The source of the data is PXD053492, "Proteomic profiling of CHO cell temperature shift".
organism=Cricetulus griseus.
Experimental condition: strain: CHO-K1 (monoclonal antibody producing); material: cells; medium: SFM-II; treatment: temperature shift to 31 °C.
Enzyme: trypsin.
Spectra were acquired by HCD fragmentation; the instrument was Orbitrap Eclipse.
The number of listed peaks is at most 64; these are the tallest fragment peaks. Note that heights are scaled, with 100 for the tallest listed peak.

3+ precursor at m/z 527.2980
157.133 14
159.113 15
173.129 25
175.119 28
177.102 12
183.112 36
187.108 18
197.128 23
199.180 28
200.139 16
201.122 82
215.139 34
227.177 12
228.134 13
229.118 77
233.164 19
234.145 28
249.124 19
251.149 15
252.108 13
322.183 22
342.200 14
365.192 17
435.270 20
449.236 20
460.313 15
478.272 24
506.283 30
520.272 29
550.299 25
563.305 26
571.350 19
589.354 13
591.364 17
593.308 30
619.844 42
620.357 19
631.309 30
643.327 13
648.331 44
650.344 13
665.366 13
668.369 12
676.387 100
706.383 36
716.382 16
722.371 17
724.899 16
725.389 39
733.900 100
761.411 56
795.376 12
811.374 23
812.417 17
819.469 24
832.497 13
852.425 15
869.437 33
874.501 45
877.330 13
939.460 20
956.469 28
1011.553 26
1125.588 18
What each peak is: [(234.145, "y2"), (449.236, "y4"), (520.272, "y5"), (648.331, "y6"), (761.411, "y7"), (874.501, "y8"), (1011.553, "y9"), (506.283, "y9++"), (1125.588, "y10"), (563.305, "y10++"), (619.844, "y11++"), (676.387, "y12++"), (733.900, "y13++"), (229.118, "b2"), (342.200, "b3"), (706.383, "b6"), (819.469, "b7"), (631.309, "y6-NH3"), (724.899, "y13-H2O++"), (725.389, "y13-NH3++"), (665.366, "b12-NH3++"), (201.122, "a2"), (199.180, "internal LL-CO"), (200.139, "internal LN-CO"), (227.177, "internal LL"), (228.134, "internal LN"), (251.149, "internal HL"), (252.108, "internal NH"), (365.192, "internal LNH")]
First choice: IDLLNHLIQASQSK
Estimated confidence: 99%
Alternative assignments: -
Cleavages seen: 11 of 13
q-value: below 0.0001